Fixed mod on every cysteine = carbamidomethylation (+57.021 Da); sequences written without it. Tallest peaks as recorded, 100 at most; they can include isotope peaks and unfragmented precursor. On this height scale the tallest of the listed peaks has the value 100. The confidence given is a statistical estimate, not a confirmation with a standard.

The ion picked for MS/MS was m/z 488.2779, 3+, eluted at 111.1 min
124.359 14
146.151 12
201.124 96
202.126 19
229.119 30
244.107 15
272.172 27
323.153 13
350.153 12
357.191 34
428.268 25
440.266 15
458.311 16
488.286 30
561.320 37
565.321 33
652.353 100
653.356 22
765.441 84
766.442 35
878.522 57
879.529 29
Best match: DLLGWLLSHGVPR, 0.99
Explained intensity: 82%; Cleavages seen: 7 of 12; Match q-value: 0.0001; Source protein: Friend virus susceptibility 1 (Fv1, F1LMA5); Order taken from the database: D1-L2, G4-W5, H9-V11, P12-R13
Peaks accounted for: a2 = 201.124; a2 M+1 = 202.126; b2 = 229.119; GW internal = 244.107; y2 = 272.172; LGW internal = 357.191; y10^2+ = 561.320; y5 = 565.321; y6 = 652.353; y6 M+1 = 653.356; y7 = 765.441; y7 M+1 = 766.442; y8 = 878.522; y8 M+1 = 879.529

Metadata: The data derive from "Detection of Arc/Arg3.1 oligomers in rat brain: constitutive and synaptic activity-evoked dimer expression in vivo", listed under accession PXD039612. The sample is from Rattus norvegicus. Proteolytic enzyme: trypsin. Mass spectrometer Orbitrap Exploris 480, fragmentation HCD.